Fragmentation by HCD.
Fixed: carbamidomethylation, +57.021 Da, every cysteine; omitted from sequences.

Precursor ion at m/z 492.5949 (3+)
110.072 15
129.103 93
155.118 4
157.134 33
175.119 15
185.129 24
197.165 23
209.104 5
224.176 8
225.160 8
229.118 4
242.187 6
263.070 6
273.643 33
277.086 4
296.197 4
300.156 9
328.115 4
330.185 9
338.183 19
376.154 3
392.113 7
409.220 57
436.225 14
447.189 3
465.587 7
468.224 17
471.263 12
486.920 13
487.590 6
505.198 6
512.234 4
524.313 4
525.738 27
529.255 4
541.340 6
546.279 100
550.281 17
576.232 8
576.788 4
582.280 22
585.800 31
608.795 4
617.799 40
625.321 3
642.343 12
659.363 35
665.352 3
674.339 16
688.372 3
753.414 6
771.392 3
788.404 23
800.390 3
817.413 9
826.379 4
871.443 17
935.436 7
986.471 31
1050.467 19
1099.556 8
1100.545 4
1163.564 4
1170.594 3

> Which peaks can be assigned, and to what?
y1 +R	175.119
y2 +Y	338.183
y3 +A	409.220
y4 +H	546.279
y4^2+	273.643
y5 +I	659.363
y5^2+	330.185
y6 +E	788.404
y7 +M(ox)	935.436
y7^2+	468.224
y8 +D	1050.467
y8^2+	525.738
y9^2+ +L	582.280
y10^2+ +A	617.799
y11^2+ +L	674.339
b2 +KL	242.187
b5 +ALD	541.340
b6 +M(ox)	688.372
b7 +E	817.413
y4-17	529.255
y5-17	642.343
y7-64	871.443
y7-64^2+	436.225
y8-64	986.471
y9-64	1099.556
y9-64^2+	550.281
y10-64	1170.594
y10-64^2+	585.800
y10-18^2+	608.795
b2-18	224.176
b2-17	225.160
b3-17	296.197
b5-17	524.313
b7-64	753.414
b7-17	800.390
precursor-64^3+	471.263
precursor-17^3+	486.920
internal LA-28	157.134
internal LA	185.129
internal HA	209.104
internal LD	229.118
internal DM(ox)	263.070
internal M(ox)E	277.086
internal ALD	300.156
internal LDM(ox)	376.154
internal DM(ox)E	392.113
internal ALDM(ox)	447.189
internal LDM(ox)E	505.198
H immonium	110.072

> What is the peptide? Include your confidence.
1. KLALDM(ox)EIHAYR: 99%

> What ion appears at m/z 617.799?
The signal at m/z 617.799 is annotated y10^2+: the last 10 residues (ALDMEIHAYR), charge 2+.

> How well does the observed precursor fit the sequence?
The calculated m/z is 492.5940, so the error is +1.8 ppm.

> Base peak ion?
m/z 546.279 = y4; the last 4 residues (HAYR), charge 1+.

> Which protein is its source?
Prelamin-A/C (LMNA, P02545), residues 366 to 377.